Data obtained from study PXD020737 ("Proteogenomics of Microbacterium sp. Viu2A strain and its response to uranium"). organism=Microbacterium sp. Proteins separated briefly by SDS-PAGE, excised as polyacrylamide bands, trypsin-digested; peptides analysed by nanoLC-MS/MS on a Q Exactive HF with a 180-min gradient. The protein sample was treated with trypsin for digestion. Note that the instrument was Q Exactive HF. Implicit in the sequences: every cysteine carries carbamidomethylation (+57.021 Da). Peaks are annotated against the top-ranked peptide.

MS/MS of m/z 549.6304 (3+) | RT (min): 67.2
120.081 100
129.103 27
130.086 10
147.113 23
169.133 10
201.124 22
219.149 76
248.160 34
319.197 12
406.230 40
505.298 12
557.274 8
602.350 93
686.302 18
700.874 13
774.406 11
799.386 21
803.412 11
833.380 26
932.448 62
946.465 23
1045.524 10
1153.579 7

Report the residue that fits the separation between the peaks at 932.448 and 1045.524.
That is a gap of 113.076, so it matches leucine or isoleucine (L/I) (residue mass 113.084).

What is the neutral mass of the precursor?
M = (m/z − 1.00728) × 3 = 1645.869 Da.

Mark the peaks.
147.11: y1, 248.16: y2, 319.20: y3, 406.23: y4, 505.30: y5, 602.35: y6, 700.87: y13^2+, 774.41: y14^2+, 803.41: b7, 932.45: b8, 1045.52: b9, 129.10: y1-H2O, 130.09: y1-NH3, 219.15: a2, 120.08: F immonium

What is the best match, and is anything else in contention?
VFGDRIDEIPVSATK
Posterior probability: 99%
Other candidates: none in contention

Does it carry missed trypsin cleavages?
Cleavage was missed after R5, for a total of 1.

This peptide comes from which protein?
3-oxoacyl-[acyl-carrier-protein] synthase 2 (PWF71_07505, A0AAJ6AT20, Microbacterium maritypicum), residues 320 to 334 (other genes whose proteins hold it: 2).

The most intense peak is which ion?
The signal at m/z 120.081 corresponds to F immonium, namely the immonium ion of phenylalanine.

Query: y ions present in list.
y1, y2, y3, y4, y5, y6, y13 and y14.